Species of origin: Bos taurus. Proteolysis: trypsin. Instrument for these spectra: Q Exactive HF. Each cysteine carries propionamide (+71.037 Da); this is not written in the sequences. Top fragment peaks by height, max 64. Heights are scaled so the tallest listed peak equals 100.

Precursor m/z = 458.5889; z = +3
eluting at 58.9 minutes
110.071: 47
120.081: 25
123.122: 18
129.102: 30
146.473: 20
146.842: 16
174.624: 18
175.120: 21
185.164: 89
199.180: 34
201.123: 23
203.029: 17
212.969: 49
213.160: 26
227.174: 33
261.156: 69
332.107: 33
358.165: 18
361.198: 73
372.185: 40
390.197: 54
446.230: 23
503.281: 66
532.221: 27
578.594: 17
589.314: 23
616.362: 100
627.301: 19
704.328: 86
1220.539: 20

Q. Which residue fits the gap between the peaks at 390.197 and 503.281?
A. With a residue mass of 113.084, leucine or isoleucine (L/I) matches the gap of 113.084.

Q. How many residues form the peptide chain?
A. 12 residues long.

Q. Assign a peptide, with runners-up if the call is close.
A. {"VTSEDLILIENK": 0.99}

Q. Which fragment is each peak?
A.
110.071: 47 ?
120.081: 25 ?
123.122: 18 ?
129.102: 30 y1-H2O
146.473: 20 ?
146.842: 16 ?
174.624: 18 ?
175.120: 21 ?
185.164: 89 ?
199.180: 34 ?
201.123: 23 b2
203.029: 17 ?
212.969: 49 ?
213.160: 26 ?
227.174: 33 ?
261.156: 69 y2
332.107: 33 int(SED)
358.165: 18 ?
361.198: 73 ?
372.185: 40 y3-H2O
390.197: 54 y3
446.230: 23 ?
503.281: 66 y4
532.221: 27 b5
578.594: 17 ?
589.314: 23 ?
616.362: 100 y5
627.301: 19 b6-H2O
704.328: 86 ?
1220.539: 20 ?

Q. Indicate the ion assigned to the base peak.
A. The ion y5 accounts for m/z 616.362: the last 5 residues (LIENK), charge 1+.

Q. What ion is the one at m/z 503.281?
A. Ion: y4. m/z: 503.281. Corresponds to the last 4 residues (IENK), charge 1+.

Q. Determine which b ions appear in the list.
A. b2 and b5.